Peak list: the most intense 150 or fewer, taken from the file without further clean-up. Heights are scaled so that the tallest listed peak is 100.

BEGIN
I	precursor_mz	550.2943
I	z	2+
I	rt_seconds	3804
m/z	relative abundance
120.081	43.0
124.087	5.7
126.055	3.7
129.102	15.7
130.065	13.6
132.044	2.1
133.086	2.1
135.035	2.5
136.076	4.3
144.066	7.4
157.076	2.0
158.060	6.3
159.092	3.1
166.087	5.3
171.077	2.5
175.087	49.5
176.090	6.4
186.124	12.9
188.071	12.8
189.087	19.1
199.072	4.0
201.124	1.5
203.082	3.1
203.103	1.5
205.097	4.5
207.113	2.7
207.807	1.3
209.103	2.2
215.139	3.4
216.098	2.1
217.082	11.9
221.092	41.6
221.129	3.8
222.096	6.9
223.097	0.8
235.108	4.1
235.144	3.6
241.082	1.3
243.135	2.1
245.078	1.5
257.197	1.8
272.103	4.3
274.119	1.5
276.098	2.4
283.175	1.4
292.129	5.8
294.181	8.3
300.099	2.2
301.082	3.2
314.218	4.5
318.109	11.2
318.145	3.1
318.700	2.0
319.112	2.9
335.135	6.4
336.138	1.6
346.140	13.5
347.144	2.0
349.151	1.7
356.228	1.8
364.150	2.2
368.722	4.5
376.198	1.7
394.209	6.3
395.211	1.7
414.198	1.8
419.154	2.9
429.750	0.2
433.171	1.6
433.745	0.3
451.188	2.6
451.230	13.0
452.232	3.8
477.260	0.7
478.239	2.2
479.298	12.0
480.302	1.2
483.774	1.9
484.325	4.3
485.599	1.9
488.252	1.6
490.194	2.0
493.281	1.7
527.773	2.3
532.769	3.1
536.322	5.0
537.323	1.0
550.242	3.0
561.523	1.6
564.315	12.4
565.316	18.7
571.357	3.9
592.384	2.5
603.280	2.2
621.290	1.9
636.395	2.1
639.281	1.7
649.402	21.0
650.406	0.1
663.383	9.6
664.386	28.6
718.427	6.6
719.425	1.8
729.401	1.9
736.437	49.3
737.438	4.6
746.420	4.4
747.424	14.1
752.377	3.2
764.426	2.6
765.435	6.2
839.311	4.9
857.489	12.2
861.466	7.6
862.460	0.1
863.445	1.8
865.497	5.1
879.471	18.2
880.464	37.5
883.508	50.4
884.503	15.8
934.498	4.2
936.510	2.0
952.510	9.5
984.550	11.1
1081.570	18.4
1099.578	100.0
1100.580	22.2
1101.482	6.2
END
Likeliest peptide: DTFSGIGKKF
Estimated probability: 99%
Chemical formula: C51H78N12O15 | Calculated mass: 1098.5710 Da | Precursor mass error: +2.8 ppm | Matched intensity: 42% | Bonds covered: 8 of 9 | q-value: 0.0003 | Protein's organism: Homo sapiens | Neutral mass: 1098.574 Da
Explained peaks:
F immonium 120.081
y1 166.087
a2 189.087
b2-H2O 199.072
b2 217.082
int(FSG-H2O) 274.119
int(FSG) 292.129
y2 294.181
int(GKK) 314.218
b3-H2O 346.140
b3-H2O 13C 347.144
int(GIGK) 356.228
b3 364.150
y7²⁺ 368.722
b4-H2O 433.171
y8-NH3²⁺ 433.745
b4 451.188
y4 479.298
y4 13C 480.302
y9-H2O²⁺ 483.774
b5-H2O 490.194
y5 592.384
b6-H2O 603.280
b6 621.290
y6 649.402
y6 13C 650.406
y7-H2O 718.427
y7-H2O 13C 719.425
y7 736.437
y7 13C 737.438
y8-H2O 865.497
y8 883.508
b9 934.498
y9 984.550
precursor 1099.578
precursor 13C 1100.580

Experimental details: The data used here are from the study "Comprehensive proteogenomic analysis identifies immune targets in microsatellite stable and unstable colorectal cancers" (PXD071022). Sample: Homo sapiens. Recorded for this sample: material: primary tumor tissue (large intestine); clinical group: colorectal adenocarcinoma; extract: HLA class I peptides (W6/32 immunoprecipitation). Protease treatment was omitted before the peptides were measured. Acquired on Orbitrap Ascend.